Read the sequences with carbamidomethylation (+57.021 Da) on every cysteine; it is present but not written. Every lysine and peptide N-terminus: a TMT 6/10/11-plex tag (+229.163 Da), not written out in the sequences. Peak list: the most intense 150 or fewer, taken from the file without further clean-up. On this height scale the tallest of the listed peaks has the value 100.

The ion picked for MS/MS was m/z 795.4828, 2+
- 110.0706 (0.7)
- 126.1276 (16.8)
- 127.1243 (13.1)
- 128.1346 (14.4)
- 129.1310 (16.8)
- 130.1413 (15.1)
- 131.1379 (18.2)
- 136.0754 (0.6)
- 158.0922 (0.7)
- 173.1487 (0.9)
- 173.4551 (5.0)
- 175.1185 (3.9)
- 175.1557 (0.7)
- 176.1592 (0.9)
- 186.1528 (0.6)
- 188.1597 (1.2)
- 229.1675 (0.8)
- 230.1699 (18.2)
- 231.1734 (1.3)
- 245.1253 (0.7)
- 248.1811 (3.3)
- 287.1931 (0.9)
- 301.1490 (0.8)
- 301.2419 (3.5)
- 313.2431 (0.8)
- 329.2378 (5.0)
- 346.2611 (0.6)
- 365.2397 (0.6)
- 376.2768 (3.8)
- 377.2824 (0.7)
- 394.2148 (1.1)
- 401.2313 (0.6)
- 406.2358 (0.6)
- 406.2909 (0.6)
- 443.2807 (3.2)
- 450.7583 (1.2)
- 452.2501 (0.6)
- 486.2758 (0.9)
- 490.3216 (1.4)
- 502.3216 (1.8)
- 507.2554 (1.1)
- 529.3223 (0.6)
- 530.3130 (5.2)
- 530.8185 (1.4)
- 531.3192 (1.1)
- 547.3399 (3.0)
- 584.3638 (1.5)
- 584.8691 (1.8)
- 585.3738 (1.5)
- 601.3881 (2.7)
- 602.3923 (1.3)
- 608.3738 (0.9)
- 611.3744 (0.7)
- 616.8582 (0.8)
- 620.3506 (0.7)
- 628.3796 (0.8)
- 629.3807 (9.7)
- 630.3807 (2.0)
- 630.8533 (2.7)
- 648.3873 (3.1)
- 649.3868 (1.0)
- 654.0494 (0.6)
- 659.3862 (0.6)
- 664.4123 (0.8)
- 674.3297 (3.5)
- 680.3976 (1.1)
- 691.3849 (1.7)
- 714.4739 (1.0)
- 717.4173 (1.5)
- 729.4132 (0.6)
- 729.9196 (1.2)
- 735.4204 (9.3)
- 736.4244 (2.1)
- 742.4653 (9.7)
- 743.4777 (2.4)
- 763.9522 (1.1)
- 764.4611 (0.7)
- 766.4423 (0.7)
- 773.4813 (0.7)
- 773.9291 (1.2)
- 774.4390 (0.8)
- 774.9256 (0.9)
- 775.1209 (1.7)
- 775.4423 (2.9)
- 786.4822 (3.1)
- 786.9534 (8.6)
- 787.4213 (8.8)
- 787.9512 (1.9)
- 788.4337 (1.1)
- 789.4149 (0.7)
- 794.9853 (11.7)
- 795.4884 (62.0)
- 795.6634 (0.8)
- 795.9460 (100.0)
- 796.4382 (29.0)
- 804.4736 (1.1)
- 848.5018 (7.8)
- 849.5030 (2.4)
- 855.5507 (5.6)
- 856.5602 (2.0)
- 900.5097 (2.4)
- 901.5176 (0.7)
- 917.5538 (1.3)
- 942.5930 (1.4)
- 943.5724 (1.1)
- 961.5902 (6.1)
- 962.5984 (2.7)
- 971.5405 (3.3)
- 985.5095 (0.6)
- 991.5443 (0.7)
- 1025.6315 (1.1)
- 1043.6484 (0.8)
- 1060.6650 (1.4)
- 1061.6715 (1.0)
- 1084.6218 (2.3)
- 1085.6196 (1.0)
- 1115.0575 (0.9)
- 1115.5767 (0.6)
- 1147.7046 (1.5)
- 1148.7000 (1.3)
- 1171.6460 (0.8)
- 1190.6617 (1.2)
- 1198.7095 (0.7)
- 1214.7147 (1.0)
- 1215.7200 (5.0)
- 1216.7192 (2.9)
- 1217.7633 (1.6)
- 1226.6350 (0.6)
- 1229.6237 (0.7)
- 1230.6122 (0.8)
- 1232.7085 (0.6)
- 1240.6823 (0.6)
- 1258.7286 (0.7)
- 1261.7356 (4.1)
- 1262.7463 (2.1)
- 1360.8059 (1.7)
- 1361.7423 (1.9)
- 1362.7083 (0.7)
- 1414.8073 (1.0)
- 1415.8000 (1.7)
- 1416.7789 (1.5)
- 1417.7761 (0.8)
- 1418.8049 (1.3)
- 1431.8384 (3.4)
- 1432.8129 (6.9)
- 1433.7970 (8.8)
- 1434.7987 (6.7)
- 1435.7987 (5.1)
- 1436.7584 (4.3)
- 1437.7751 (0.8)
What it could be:
* VNSVIISTGNK [0.99]
Formula: C64[13C]8H126N16[15N]2O21; Theoretical neutral mass: 1588.9554 Da; Mass error: -2.7 ppm; Share of listed intensity explained: 49%; Cleavages seen: 10 of 10; Protein: CBS domain-containing protein CBSCBSPB3 (CBSCBSPB3, Q9LF97); Organism: Arabidopsis thaliana; Residues the ladder does not order: none
Annotated peaks: tag reporter (126.1276), tag reporter (127.1243), tag reporter (128.1346), tag reporter (129.1310), tag reporter (130.1413), tag reporter (131.1379), intact tag (230.1699), intact tag 13C (231.1734), int. NSV (301.1490), a1 (301.2419), b1 (329.2378), y1 (376.2768), y1 13C (377.2824), b2 (443.2807), y2 (490.3216), a3 (502.3216), b3 (530.3130), b3 13C (531.3192), y3 (547.3399), a4 (601.3881), a4 13C (602.3923), b4-H2O (611.3744), b4 (629.3807), y4-H2O (630.3807), y4 (648.3873), y4 13C (649.3868), a5 (714.4739), y5-H2O (717.4173), y5 (735.4204), y5 13C (736.4244), b5 (742.4653), p-H2O^2+ (786.4822), p^2+ (795.4884), y6 (848.5018), y6 13C (849.5030), b6 (855.5507), b6 13C (856.5602), b7 (942.5930), y7-H2O (943.5724), y7 (961.5902), y7 13C (962.5984), b8-H2O (1025.6315), b8 (1043.6484), y8 (1060.6650), y8 13C (1061.6715), y9 (1147.7046), y9 13C (1148.7000), b10 (1214.7147), y10 (1261.7356), y10 13C (1262.7463)

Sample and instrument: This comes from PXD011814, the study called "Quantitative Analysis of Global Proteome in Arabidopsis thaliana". Sample from Arabidopsis thaliana. Sample conditions: material: seedling. Proteins were proteolysed with trypsin. Run on Q Exactive, fragmented with HCD.